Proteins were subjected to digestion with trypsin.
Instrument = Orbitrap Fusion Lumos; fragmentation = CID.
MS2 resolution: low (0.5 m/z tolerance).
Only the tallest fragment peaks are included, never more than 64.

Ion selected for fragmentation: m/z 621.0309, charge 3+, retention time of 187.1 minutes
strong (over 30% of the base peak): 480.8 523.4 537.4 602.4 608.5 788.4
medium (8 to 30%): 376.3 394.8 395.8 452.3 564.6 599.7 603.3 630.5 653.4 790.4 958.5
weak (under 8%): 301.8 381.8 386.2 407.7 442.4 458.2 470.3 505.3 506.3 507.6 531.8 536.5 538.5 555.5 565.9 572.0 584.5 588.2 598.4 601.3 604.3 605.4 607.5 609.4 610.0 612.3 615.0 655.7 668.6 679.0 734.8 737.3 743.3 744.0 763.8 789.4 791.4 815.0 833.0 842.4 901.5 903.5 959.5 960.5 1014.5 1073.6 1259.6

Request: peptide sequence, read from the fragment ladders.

The precursor's neutral mass is 1860.071 Da, given m/z 621.0309 and charge 3+.

y fragments, read from the C-terminus, starting with one water and one proton (19.018):
y1 376.3: +357.3 = K(+229.16)
y2 505.3: +129.0 = E
y3 602.4: +97.1 = P
y4 788.4: +186.0 = W
y5 901.5: +113.1 = L/I
y6 958.5: +57.0 = G
MH+ minus the last y ion: 902.6 = unidentified residues

In the b series, reading runs from the N-terminus and begins at a proton (1.007):
b? 653.4: +652.4 = unidentified residues
b? 790.4: +137.0 = H
b? 903.5: +113.1 = L/I
b? 960.5: +57.0 = G
b? 1073.6: +113.1 = L/I
b? 1259.6: +186.0 = W
From the last b ion to the whole peptide (MH+, less water): 583.5 = unidentified residues

Combined: [652.4 Da]HLGLWPEK[+229.1629]. These steps give only the mass of each gap. L stands for leucine or isoleucine, which have the same mass.

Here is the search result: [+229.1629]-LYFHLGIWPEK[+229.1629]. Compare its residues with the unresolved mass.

[+229.1629]-LYF weighs 652.379, for the gap of 652.4.
The peptide's calculated mass is 1860.070 Da.

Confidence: 99%
Identified fragments: 301.8 -> y3++, 376.3 -> y1, 394.8 -> y4++, 395.8 -> b4++, 452.3 -> b5++, 480.8 -> b6++, 505.3 -> y2, 536.5 -> y7++, 537.4 -> b7++, 602.4 -> y3, 603.3 -> y3 iso1, 630.5 -> b8++, 653.4 -> b3, 743.3 -> b10++, 788.4 -> y4, 789.4 -> y4 iso1, 790.4 -> b4, 791.4 -> b4 iso1, 901.5 -> y5, 903.5 -> b5, 958.5 -> y6, 959.5 -> y6 iso1, 960.5 -> b6, 1073.6 -> b7, 1259.6 -> b8